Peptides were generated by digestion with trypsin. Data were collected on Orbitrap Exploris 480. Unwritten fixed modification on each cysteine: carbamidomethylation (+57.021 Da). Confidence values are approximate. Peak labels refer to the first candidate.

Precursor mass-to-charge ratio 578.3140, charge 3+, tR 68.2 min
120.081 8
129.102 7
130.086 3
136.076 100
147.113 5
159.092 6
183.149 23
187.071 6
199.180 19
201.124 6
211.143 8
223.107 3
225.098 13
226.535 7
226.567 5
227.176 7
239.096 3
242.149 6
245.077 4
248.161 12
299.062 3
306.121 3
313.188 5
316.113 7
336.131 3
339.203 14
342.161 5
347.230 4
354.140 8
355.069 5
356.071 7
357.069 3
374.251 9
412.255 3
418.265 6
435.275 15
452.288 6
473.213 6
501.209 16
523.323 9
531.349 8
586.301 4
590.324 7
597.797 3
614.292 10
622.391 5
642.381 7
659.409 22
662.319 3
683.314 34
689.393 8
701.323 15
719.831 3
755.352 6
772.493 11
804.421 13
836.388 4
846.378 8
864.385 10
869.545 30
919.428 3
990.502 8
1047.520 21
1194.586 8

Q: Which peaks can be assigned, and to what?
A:
147.113: y1 +K
248.161: y2 +T
347.230: y3 +V
418.265: y4 +A
531.349: y5 +L
659.409: y6 +Q
772.493: y7 +I
869.545: y8 +P
435.275: y8²⁺
225.098: b2 +HS
354.140: b3 +E
501.209: b4 +F
614.292: b5 +I
701.323: b6 +S
864.385: b7 +Y
129.102: y1-H2O
130.086: y1-NH3
201.124: y4-NH3²⁺
642.381: y6-NH3
336.131: b3-H2O
683.314: b6-H2O
342.161: b6-H2O²⁺
846.378: b7-H2O
473.213: a4
586.301: a5
836.388: a7
183.149: internal-PI-CO
211.143: internal-PI
242.149: internal-IQ
313.188: internal-QLA
339.203: internal-PIQ
412.255: internal-QLAV
452.288: internal-PIQL
523.323: internal-PIQLA
622.391: internal-PIQLAV
120.081: Imm-F
136.076: Imm-Y

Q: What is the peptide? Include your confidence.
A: HSEFISYPIQLAVTK
Reliability: almost certain
Probably mixed in: ILADEFGWDVTDARK (3+, m/z 579.29): b2 227.176, y3 374.251, y5 590.324, y6 689.393, y7 804.421, y8 990.502, y9 1047.520, y10 1194.586